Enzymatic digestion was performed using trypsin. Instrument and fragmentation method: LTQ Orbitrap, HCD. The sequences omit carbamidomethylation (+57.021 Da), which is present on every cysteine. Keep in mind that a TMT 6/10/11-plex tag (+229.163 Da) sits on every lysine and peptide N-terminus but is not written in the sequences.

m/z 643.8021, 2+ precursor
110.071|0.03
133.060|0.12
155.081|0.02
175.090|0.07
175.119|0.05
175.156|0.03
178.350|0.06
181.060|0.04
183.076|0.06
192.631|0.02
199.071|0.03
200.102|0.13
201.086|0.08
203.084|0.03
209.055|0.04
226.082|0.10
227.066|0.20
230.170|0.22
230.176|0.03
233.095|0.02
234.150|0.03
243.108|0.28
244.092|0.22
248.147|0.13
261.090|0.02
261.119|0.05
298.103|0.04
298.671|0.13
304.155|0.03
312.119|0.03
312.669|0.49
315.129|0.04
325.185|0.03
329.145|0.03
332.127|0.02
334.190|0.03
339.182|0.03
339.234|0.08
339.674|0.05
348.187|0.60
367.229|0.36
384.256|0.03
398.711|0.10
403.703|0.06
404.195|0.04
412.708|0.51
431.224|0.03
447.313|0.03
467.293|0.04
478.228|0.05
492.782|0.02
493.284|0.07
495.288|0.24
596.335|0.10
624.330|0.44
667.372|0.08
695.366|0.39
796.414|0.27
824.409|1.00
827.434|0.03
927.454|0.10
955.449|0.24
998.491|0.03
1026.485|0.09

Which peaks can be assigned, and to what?
133.060 is y1, 261.119 is y2, 367.229 is b1, 495.288 is b2, 624.330 is b3, 695.366 is b4, 348.187 is b4²⁺, 824.409 is b5, 412.708 is b5²⁺, 955.449 is b6, 478.228 is b6²⁺, 1026.485 is b7, 243.108 is y2-H2O, 244.092 is y2-NH3, 315.129 is y3-NH3, 339.182 is b4-H2O²⁺, 339.674 is b4-NH3²⁺, 403.703 is b5-H2O²⁺, 404.195 is b5-NH3²⁺, 339.234 is a1, 467.293 is a2, 596.335 is a3, 667.372 is a4, 796.414 is a5, 927.454 is a6, 998.491 is a7, 175.090 is int(MA-CO), 183.076 is int(EA-H2O), 200.102 is int(AQ), 201.086 is int(EA), 203.084 is int(MA), 233.095 is int(EM-CO), 261.090 is int(EM), 329.145 is int(QEA), 332.127 is int(AEM), 110.071 is imm. H, 230.170 is intact tag

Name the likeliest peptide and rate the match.
HQEAEMAQN [99%]

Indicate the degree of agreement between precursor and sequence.
The deviation from the calculated m/z of 643.8035 is -2.1 ppm.

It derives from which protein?
Catenin beta-1 (CTNNB1, P35222, Homo sapiens), residues 475 to 483; the same sequence is also encoded elsewhere (other genes: 1).

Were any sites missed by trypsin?
None present.